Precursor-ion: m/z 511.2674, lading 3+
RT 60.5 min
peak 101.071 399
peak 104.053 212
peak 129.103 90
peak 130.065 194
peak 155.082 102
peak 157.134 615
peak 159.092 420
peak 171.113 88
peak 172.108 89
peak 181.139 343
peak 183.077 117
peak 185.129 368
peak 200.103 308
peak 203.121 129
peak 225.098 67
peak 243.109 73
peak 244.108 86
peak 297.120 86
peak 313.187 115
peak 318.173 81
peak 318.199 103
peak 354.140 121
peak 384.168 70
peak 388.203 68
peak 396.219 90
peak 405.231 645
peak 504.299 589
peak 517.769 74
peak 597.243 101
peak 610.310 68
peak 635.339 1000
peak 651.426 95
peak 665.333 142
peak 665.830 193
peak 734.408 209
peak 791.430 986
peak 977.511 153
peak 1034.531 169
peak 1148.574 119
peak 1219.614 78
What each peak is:
* 101.071 = imm. Q
* 104.053 = imm. M
* 157.134 = a2
* 159.092 = imm. W
* 172.108 = AQ-CO internal
* 181.139 = y1
* 185.129 = b2
* 200.103 = AQ internal
* 203.121 = y3++
* 225.098 = SH internal
* 243.109 = ANG internal
* 244.108 = GW internal
* 313.187 = b3
* 318.173 = y5++
* 318.199 = y2
* 388.203 = y3-NH3
* 396.219 = y7++
* 405.231 = y3
* 504.299 = y4
* 517.769 = y9++
* 610.310 = y11++
* 635.339 = y5
* 665.333 = y12-H2O++
* 665.830 = y12-NH3++
* 734.408 = y6
* 791.430 = y7
* 977.511 = y8
* 1034.531 = y9
* 1148.574 = y10
* 1219.614 = y11
Assignment: LAQANGWGVMVSHR[Label:13C(6)]
Chance of being right: 99%
Not ruled out: none
Modified residues: a heavy SILAC label on R14
Elemental formula: C60[13C]6H104N22O18S
Precursor error: -1.1 ppm
Explained intensity: 88%
Cleavages seen: 12 of 13
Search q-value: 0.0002
Protein match: Alpha-enolase (ENO1, P06733)
Organism: Homo sapiens
Precursor neutral mass: 1530.780 Da
Order taken from the database: L1-A2

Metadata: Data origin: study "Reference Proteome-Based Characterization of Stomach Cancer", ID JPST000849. This sample is of Homo sapiens origin. Recorded for this sample: strain: SNU-1; material: cells; health: stomach cancer; fraction: fraction 7. For digestion, trypsin was used. Acquired on Q Exactive with HCD.